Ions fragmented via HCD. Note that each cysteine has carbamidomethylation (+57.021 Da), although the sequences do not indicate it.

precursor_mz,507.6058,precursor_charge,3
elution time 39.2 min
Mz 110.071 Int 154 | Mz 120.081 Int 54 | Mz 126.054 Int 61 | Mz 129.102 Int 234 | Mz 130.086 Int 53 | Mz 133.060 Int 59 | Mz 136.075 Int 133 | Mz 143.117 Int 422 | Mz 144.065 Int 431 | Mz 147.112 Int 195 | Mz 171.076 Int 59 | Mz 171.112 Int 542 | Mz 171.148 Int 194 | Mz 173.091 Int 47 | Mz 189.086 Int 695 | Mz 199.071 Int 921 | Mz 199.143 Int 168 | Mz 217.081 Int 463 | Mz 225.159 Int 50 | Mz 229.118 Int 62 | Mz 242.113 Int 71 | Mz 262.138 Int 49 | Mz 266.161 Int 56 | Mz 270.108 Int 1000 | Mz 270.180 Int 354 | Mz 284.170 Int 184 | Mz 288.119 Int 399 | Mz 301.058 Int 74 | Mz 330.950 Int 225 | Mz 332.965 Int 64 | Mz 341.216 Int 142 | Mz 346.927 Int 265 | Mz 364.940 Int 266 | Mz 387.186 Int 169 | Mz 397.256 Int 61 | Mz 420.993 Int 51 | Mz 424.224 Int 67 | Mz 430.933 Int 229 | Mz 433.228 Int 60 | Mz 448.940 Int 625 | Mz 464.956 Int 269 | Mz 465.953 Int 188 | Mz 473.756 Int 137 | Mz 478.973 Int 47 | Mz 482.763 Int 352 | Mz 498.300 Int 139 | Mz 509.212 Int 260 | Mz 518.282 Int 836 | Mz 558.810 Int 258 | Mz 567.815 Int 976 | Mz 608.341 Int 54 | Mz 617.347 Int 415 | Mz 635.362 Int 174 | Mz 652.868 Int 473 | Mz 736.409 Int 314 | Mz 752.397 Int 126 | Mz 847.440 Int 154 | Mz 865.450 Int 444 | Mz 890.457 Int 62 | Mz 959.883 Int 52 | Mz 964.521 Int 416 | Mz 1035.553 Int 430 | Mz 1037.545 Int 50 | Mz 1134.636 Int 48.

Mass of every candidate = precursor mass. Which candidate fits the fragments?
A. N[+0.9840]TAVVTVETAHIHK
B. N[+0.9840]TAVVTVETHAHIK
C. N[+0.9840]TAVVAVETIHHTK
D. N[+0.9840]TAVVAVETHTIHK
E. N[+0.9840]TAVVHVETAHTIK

Choice D, N[+0.9840]TAVVAVETHTIHK. Looking at matched b and y ions, we get 12 for A, 11 for B, 16 for C, 19 for D and 11 for E.

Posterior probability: 0.99
Marked peaks: y1 147.11; y2 284.17; y3 397.26; y4 498.30; y5 635.36; y6 736.41; y7 865.45; y7++ 433.23; y8 964.52; y8++ 482.76; y9 1035.55; y9++ 518.28; y10 1134.64; y10++ 567.82; y11++ 617.35; y12++ 652.87; b2 217.08; b3 288.12; b4 387.19; y1-H2O 129.10; y1-NH3 130.09; y2-H2O 266.16; y7-H2O 847.44; y7-H2O++ 424.22; y8-H2O++ 473.76; y10-H2O++ 558.81; y11-H2O++ 608.34; b2-H2O 199.07; b3-H2O 270.11; a2 189.09; int(AV-CO) 143.12; int(AV) 171.11; int(VV-CO) 171.15; int(TA) 173.09; int(VV) 199.14; int(VE) 229.12; int(AVV) 270.18; int(AVVA) 341.22; imm H 110.07